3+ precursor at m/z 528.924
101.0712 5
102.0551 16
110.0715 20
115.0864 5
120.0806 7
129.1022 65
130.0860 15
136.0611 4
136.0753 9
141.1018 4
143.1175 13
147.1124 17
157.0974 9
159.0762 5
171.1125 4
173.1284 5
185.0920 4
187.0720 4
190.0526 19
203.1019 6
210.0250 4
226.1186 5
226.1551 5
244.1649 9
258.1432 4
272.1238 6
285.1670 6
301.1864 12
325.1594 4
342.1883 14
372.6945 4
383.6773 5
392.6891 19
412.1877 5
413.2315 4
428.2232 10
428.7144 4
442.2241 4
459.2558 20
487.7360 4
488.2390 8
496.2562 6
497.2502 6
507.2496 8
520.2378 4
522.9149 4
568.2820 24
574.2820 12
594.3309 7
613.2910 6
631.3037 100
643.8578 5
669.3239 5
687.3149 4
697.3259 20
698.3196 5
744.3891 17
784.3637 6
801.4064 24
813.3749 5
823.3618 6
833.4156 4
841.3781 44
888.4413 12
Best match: RQGPEESGLGDGTGPK
ID confidence: 0.99
Alternatives: none found
Mods: none; Elemental formula: C64H105N21O26; Monoisotopic mass: 1583.7540 Da; Share of listed intensity explained: 69%; Bond coverage: 12 of 15; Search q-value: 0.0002; Protein: Unconventional myosin-XVIIIa (MYO18A, Q92614); Location: 730-745; Termini: one end was not made by the enzyme
Peak labels:
y1	147.11
y2	244.16
y3	301.19
y5	459.26
y6	574.28
y7	631.30
y8	744.39
y8^2	372.69
y9	801.41
y10	888.44
b2	285.17
b3	342.19
b5	568.28
b6	697.33
b7	784.36
b8	841.38
y1-18	129.10
y1-17	130.09
y2-18	226.16
y5-17	442.22
y7-18	613.29
b3-17	325.16
b7-18^2	383.68
b8-18	823.36
b8-18^2	412.19
internal-GL-28	143.12
internal-GT	159.08
internal-GL	171.11
internal-SGL	258.14
Q immonium	101.07
E immonium	102.06

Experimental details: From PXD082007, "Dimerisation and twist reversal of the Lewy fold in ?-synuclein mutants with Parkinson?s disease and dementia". Sample from Homo sapiens. Sample conditions: material: brain; extract: sarkosyl-insoluble fraction; method: label-free LC-MS/MS, Q Exactive Plus. enzyme=trypsin. Frag. method: HCD.